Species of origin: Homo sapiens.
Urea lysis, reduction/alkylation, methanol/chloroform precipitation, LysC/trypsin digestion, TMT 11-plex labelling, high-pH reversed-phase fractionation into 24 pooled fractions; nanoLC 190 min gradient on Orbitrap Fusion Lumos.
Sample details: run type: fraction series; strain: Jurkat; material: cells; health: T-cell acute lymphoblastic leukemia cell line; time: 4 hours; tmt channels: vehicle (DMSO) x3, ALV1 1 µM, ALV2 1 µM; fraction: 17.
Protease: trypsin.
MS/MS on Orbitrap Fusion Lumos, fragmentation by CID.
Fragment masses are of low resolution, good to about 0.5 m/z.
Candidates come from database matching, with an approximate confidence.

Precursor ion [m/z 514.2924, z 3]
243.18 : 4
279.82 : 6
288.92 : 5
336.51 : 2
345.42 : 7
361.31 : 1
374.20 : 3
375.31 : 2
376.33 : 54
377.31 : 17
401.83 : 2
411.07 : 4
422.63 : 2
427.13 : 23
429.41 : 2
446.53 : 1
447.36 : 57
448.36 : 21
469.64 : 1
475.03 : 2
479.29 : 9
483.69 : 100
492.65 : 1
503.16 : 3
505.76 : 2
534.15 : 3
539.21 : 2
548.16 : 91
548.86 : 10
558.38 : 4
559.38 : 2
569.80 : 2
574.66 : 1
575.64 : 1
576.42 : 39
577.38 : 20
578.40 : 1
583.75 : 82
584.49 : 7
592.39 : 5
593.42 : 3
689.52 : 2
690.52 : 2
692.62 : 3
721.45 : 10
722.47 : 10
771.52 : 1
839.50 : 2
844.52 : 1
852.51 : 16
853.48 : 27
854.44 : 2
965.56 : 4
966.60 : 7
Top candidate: HLDLIEMLEAK(+229.16)
Probability correct: 0.99
Not ruled out: none close
Calculated monoisotopic mass: 1539.8534 Da
Bond coverage: 7 of 10
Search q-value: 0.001
Organism: Homo sapiens
Neutral mass: 1539.855 Da
Stretches of unproven order: H1-L4
Peak identities:
288.92,y3²⁺
345.42,y4²⁺
376.33,y1
377.31,y1 iso1
411.07,y5²⁺
427.13,b7²⁺
447.36,y2
448.36,y2 iso1
479.29,b4
483.69,b8²⁺
548.16,b9²⁺
558.38,y3-H2O
576.42,y3
583.75,b10²⁺
592.39,b5
721.45,b6
852.51,b7
965.56,b8